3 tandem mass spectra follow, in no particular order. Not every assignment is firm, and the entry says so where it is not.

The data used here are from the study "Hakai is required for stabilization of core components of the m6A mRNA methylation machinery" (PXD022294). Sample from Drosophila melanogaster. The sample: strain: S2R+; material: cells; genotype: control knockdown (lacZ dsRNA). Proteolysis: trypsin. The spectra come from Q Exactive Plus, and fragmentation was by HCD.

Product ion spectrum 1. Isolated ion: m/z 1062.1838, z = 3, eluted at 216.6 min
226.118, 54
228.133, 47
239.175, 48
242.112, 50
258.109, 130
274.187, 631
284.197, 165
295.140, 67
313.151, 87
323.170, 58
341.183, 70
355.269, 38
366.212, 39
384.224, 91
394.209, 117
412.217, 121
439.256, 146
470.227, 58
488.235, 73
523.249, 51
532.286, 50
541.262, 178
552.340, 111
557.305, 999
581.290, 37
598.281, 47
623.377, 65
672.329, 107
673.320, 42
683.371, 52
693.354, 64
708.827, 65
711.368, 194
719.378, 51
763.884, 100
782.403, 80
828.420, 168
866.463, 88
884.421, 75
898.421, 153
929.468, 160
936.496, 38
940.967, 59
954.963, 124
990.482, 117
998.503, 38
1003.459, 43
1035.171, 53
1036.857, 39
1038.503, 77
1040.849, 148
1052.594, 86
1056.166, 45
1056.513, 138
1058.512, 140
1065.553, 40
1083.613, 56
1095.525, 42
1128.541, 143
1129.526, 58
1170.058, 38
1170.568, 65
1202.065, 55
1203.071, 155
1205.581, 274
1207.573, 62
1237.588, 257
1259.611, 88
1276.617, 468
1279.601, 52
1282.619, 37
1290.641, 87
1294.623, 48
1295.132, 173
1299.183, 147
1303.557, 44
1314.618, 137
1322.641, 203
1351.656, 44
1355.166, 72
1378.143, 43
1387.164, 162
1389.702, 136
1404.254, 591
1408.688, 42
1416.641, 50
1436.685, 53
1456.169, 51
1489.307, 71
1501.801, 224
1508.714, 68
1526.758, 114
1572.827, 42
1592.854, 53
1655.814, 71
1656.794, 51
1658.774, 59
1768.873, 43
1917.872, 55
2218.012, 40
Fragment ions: 274.19 y2, 557.31 y5, 672.33 y6, 828.42 y8, 929.47 y9, 1058.51 y10, 1205.58 y11, 1276.62 y12, 1389.70 y13, 1526.76 y14, 763.88 y14++, 1655.81 y15, 1768.87 y16, 998.50 y18++, 1202.07 y21++, 1237.59 y22++, 1322.64 y24++, 1387.16 y25++, 1436.69 y26++, 1508.71 y28++, 1038.50 y29+++, 226.12 b3, 313.15 b4, 412.22 b5, 541.26 b6, 598.28 b7, 711.37 b8, 782.40 b9, 1303.56 b13, 1416.64 b14, 1658.77 b16, 898.42 b17++, 954.96 b18++, 990.48 b19++, 1128.54 b21++, 1207.57 b23++, 1314.62 b25++, 1456.17 b28++, 1290.64 y24-CH4SO++, 1355.17 y25-CH4SO++, 1378.14 y25-H2O++, 295.14 b4-H2O, 394.21 b5-H2O, 523.25 b6-H2O, 693.35 b8-H2O, 1170.06 b22-H2O++, 384.22 a5, 683.37 a8, 1040.85 prec-CH4SO+++, 1056.17 prec-H2O+++, 1056.51 prec-NH3+++, 228.13 int. NI, 242.11 int. PGS, 341.18 int. PGSV, 470.23 int. PGSVE, 1170.57 b22-H2O++ isotope
Suggested sequence: APGSVEGIAM[Oxidation]MENIIEHIAFETGVDPADVR
Est. probability: 60%
Lower-ranked matches: APGSVEGIAMM[Oxidation]ENIIEHIAFETGVDPADVR (prob. 30%); PAGSVEGIAM[Oxidation]MENIIEHIAFETGVDPADVR (prob. 5%)
Taxon: Drosophila melanogaster

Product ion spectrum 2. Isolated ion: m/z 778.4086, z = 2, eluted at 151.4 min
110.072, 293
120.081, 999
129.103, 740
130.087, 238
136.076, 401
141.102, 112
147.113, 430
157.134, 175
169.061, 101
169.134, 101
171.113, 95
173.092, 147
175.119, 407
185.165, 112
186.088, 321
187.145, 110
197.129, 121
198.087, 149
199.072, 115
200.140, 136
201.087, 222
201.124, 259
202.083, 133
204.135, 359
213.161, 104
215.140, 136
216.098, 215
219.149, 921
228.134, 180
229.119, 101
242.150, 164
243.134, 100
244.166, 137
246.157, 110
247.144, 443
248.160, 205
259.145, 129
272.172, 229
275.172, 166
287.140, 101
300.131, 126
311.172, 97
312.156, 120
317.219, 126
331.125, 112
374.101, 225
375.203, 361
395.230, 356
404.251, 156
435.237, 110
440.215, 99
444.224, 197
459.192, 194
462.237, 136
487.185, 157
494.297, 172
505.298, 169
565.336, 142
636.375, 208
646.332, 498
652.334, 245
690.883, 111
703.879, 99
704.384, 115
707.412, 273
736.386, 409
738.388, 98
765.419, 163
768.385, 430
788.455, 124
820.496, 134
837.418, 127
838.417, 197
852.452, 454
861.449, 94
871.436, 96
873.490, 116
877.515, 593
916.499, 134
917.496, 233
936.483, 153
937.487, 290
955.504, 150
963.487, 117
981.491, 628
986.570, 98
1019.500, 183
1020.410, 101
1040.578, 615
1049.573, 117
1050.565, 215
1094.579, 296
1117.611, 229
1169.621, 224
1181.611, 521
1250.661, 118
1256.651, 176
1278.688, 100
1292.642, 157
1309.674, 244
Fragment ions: 147.11 y1, 204.14 y2, 317.22 y3, 404.25 y4, 505.30 y5, 652.33 y6, 765.42 y7, 852.45 y8, 981.49 y9, 1094.58 y10, 1181.61 y11, 1309.67 y12, 247.14 b2, 375.20 b3, 462.24 b4, 129.10 y1-H2O, 130.09 y1-NH3, 788.46 y8-CH4SO, 917.50 y9-CH4SO, 963.49 y9-H2O, 1117.61 y11-CH4SO, 1292.64 y12-NH3, 646.33 y12-H2O++, 444.22 b4-H2O, 219.15 a2, 120.08 imm F
Suggested sequence: FVQSLESIM[Oxidation]TSLGK
Est. probability: 99%
Monoisotopic mass: 1554.7963 Da
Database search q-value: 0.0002
Taxon: Drosophila melanogaster

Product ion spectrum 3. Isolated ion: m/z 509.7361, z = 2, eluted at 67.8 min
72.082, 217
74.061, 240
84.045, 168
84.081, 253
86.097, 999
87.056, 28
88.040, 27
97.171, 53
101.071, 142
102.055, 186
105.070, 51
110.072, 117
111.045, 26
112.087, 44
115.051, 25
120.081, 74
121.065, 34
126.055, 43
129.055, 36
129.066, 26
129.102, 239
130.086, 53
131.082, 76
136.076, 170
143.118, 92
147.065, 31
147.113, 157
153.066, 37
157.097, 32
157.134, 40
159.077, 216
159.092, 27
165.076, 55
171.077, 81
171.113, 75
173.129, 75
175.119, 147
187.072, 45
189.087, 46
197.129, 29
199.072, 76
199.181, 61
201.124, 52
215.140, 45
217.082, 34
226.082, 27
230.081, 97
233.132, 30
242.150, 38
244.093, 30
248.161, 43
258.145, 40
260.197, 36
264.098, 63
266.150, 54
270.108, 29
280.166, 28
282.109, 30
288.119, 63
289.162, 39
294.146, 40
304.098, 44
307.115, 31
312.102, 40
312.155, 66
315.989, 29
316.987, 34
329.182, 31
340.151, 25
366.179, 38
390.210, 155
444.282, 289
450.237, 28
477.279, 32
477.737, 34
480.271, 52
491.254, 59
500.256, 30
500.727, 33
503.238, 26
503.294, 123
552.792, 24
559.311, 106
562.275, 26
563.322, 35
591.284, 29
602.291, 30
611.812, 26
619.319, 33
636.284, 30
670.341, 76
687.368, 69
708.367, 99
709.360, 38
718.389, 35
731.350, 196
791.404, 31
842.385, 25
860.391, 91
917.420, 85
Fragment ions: 175.12 y1, 289.16 y2, 390.21 y3, 503.29 y4, 731.35 y5, 366.18 y5++, 860.39 y6, 917.42 y7, 159.08 b2, 288.12 b3, 842.39 y6-H2O, 270.11 b3-H2O, 74.06 a1, 131.08 a2, 500.73 prec-H2O++, 329.18 int. LTN, 84.05 imm E-H2O, 86.10 imm L/I, 87.06 imm N, 102.06 imm E, 112.09 imm R-NH3
Suggested sequence: TGEC[Nethylmaleimide]LTNR
Est. probability: 99%
Monoisotopic mass: 1017.4549 Da
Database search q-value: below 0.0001
Taxon: Drosophila melanogaster